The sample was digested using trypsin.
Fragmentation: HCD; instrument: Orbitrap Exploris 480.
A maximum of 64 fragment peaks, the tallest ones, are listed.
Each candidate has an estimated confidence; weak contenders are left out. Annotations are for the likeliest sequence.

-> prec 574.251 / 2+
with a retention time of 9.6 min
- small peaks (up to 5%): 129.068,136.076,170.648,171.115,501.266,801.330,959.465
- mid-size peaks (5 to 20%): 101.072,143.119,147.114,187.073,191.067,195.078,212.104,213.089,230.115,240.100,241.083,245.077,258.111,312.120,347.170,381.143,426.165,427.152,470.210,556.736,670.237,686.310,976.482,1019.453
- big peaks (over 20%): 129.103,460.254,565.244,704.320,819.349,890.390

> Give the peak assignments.
191.067 → y2
347.170 → y3
460.254 → y4
704.320 → y6
819.349 → y7
890.390 → y8
258.111 → b2
801.330 → b7
686.310 → y6-H2O
240.100 → b2-H2O
241.083 → b2-NH3
312.120 → b3-NH3
426.165 → b4-H2O
427.152 → b4-NH3
670.237 → b6-H2O
470.210 → b8-H2O 2+
101.072 → a1
230.115 → a2
565.244 → prec-H2O 2+
187.073 → int(AD)
245.077 → int(DE)

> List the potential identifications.
QEADEDLRGD, probability 99%